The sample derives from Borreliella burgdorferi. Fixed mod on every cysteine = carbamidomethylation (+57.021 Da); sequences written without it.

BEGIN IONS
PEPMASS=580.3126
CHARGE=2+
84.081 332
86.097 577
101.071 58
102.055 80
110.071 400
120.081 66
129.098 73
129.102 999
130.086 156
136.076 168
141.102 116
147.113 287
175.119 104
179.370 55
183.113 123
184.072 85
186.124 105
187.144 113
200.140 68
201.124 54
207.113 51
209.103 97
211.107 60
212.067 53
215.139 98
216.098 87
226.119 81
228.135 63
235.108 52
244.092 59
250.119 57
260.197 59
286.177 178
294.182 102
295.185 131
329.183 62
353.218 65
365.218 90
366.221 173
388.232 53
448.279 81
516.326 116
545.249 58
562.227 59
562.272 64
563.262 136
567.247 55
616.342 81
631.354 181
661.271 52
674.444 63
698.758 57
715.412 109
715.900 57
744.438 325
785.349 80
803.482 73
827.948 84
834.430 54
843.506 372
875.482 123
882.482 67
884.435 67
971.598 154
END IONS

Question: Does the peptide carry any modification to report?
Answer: Yes, modified as follows: acetylation on the N-terminus and cyclisation to pyroglutamate on E1.

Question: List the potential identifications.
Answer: [+42.0106]-E[-18.0106]YVKQNNIK
Confidence: 99%

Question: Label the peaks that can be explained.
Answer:
ion	m/z
y1	147.113
y2	260.197
y5	616.342
y6	744.438
y7	843.506
y1-18	129.102
y1-17	130.086
imm. K-17	84.081
imm. L/I	86.097
imm. Q	101.071
imm. Y	136.076

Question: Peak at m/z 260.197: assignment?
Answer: The peak at m/z 260.197 is assigned to y2, which represents the last 2 residues (IK), charge 1+.

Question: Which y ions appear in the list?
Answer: y1, y2, y5, y6 and y7.

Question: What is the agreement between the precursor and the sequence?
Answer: Calc. m/z 580.3089, error +6.3 ppm.